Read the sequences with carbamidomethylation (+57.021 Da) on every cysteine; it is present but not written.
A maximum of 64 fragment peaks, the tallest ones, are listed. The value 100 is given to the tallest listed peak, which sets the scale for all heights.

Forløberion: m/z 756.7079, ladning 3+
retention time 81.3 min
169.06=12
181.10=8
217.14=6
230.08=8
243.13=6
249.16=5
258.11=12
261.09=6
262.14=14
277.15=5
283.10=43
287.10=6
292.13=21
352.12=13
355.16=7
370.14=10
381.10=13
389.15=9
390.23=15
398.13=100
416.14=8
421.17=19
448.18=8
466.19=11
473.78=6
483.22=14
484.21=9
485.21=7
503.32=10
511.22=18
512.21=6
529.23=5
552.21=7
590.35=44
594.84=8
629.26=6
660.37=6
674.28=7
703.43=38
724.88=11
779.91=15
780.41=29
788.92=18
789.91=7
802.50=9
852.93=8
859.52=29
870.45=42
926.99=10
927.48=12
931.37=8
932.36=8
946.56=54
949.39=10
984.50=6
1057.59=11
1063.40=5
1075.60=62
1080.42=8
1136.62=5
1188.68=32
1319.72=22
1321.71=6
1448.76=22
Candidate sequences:
1. EGNDLYQEMIESGVISLKDK: near certain
Modified residues: none; Theoretical neutral mass: 2267.0991 Da; Intensity explained: 84%; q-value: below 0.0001; Protein match: ATP synthase subunit beta (A0A7M6UFJ1); Organism: Nasonia vitripennis; Neutral mass: 2267.102 Da
Annotated peaks:
169.06=12 [b2-H2O]
181.10=8 [?]
217.14=6 [?]
230.08=8 [int(ND)]
243.13=6 [int(IE)]
249.16=5 [int(LY-CO)]
258.11=12 [int(QE)]
261.09=6 [int(EM)]
262.14=14 [y2]
277.15=5 [int(LY)]
283.10=43 [b3-H2O]
287.10=6 [int(GND)]
292.13=21 [int(YQ)]
352.12=13 [?]
355.16=7 [?]
370.14=10 [?]
381.10=13 [?]
389.15=9 [int(QEM)]
390.23=15 [y3]
398.13=100 [b4-H2O]
416.14=8 [b4]
421.17=19 [int(YQE)]
448.18=8 [?]
466.19=11 [?]
473.78=6 [y9++]
483.22=14 [?]
484.21=9 [?]
485.21=7 [?]
503.32=10 [y4]
511.22=18 [b5-H2O]
512.21=6 [?]
529.23=5 [?]
552.21=7 [int(YQEM)]
590.35=44 [y5]
594.84=8 [y11++]
629.26=6 [?]
660.37=6 [y12++]
674.28=7 [b6-H2O]
703.43=38 [y6]
724.88=11 [y13++]
779.91=15 [y14-H2O++]
780.41=29 [y14-NH3++]
788.92=18 [y14++]
789.91=7 [?]
802.50=9 [y7]
852.93=8 [?]
859.52=29 [y8]
870.45=42 [y15++]
926.99=10 [y16++]
927.48=12 [y16++ isotope]
931.37=8 [?]
932.36=8 [b8-NH3]
946.56=54 [y9]
949.39=10 [b8]
984.50=6 [y17++]
1057.59=11 [y10-H2O]
1063.40=5 [b9-NH3]
1075.60=62 [y10]
1080.42=8 [b9]
1136.62=5 [?]
1188.68=32 [y11]
1319.72=22 [y12]
1321.71=6 [?]
1448.76=22 [y13]

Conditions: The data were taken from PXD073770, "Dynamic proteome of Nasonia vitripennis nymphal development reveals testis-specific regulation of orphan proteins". Taxonomy: Nasonia vitripennis. Digest: trypsin. Analysis was carried out on Q Exactive HF.